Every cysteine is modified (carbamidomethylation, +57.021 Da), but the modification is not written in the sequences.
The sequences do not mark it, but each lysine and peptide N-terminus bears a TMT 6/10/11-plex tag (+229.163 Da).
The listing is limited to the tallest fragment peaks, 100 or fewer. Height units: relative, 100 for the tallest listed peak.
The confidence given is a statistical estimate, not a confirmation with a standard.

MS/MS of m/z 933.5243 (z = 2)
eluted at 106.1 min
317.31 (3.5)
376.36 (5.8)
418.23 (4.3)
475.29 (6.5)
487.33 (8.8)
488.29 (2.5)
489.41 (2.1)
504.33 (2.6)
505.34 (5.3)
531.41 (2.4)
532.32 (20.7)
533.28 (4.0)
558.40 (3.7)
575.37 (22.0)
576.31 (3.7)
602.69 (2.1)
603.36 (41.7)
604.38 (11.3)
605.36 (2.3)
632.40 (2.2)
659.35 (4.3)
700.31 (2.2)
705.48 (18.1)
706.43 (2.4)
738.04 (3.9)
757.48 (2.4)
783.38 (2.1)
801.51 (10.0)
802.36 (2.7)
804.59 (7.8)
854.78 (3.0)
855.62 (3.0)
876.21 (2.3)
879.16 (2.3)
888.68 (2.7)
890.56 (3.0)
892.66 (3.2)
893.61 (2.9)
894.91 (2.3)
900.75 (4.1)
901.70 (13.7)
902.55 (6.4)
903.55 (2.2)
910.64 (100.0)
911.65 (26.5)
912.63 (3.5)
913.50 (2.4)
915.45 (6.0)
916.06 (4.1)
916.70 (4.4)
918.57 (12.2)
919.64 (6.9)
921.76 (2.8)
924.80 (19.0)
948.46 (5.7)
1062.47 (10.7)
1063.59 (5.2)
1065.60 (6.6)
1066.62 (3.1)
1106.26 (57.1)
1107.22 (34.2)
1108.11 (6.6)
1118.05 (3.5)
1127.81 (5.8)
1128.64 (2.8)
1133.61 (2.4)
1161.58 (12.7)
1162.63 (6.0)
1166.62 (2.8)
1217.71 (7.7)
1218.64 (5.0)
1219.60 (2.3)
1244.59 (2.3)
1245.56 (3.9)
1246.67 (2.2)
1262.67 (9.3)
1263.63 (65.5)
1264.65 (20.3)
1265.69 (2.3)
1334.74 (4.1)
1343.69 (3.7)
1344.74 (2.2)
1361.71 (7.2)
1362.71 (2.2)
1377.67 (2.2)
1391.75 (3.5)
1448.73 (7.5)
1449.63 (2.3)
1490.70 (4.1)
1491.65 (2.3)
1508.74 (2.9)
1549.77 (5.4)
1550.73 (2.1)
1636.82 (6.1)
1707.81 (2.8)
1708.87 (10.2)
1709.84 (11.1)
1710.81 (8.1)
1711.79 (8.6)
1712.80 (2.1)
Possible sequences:
  STGGAPTFNVTVT(fo)K	fairly high
Mods: formylation on T13; Chemical formula: C77[13C]8H138N18[15N]2O26; Calculated monoisotopic mass: 1865.0300 Da; Mass error: +2.2 ppm; Source protein: Profilin-1 (PFN1, P07737); Protein positions: 92-105
Explained peaks: 317.31 is b1, 376.36 is y1, 418.23 is b2, 475.29 is b3, 487.33 is y2-H2O, 504.33 is a4, 505.34 is y2, 532.32 is b4, 533.28 is b4 iso1, 575.37 is a5, 603.36 is b5, 604.38 is y3, 605.36 is y3 iso1, 632.40 is y9++, 700.31 is b6, 705.48 is y4, 706.43 is y4 iso1, 783.38 is b7-H2O, 801.51 is b7, 802.36 is b7 iso1, 804.59 is y5, 918.57 is y6, 919.64 is y6 iso1, 924.80 is prec-H2O++, 948.46 is b8, 1062.47 is b9, 1063.59 is b9 iso1, 1065.60 is y7, 1066.62 is y7 iso1, 1133.61 is a10, 1161.58 is b10, 1162.63 is b10 iso1, 1166.62 is y8, 1244.59 is b11-H2O, 1262.67 is b11, 1263.63 is y9, 1264.65 is y9 iso1, 1334.74 is y10, 1343.69 is b12-H2O, 1361.71 is b12, 1362.71 is b12 iso1, 1391.75 is y11, 1448.73 is y12, 1449.63 is y12 iso1, 1490.70 is b13, 1491.65 is b13 iso1, 1549.77 is y13, 1550.73 is y13 iso1

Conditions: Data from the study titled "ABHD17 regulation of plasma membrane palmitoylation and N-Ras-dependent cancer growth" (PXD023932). The sample under study is from Homo sapiens. Sample details: strain: OCI-AML3; material: cells. Proteolysis: trypsin. Fragmentation | CID. Fragments were measured at unit resolution, so match them within 0.5 m/z.